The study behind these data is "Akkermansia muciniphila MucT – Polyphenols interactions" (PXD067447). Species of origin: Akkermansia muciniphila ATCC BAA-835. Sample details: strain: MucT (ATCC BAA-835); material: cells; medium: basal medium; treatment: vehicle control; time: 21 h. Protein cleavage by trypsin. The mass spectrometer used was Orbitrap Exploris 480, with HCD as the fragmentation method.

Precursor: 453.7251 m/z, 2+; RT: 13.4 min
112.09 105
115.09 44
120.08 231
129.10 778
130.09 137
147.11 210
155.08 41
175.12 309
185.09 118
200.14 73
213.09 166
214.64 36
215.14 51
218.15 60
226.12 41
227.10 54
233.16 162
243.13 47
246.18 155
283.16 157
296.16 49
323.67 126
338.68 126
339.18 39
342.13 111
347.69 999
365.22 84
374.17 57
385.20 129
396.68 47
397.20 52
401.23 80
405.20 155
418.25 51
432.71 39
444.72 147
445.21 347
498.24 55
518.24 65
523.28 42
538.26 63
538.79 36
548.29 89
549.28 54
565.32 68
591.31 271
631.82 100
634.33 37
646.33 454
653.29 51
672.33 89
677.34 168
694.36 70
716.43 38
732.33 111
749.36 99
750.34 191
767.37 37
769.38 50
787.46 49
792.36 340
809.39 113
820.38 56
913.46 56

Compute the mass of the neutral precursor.
With 1.00728 as the proton mass, (m/z − 1.00728) × 2 = 905.436 Da.

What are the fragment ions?
175.12,y1 +R
418.25,y3 +SR
565.32,y4 +F
283.16,y4++
694.36,y5 +E
347.69,y5++
809.39,y6 +D
405.20,y6++
213.09,b2 +PD
342.13,b3 +E
732.33,b6 +FSR
401.23,y3-NH3
548.29,y4-NH3
677.34,y5-NH3
338.68,y5-H2O++
339.18,y5-NH3++
792.36,y6-NH3
185.09,a2
444.72,prec-H2O++
445.21,prec-NH3++
112.09,Imm-R-NH3
120.08,Imm-F

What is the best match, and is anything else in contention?
PDEFSRR
Confidence: 0.95

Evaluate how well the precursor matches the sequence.
Taking 453.7250 as the calculated m/z, the error equals +0.1 ppm.

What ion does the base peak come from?
That's y5++ at m/z 347.69, in other words the last 5 residues (EFSRR), charge 2+.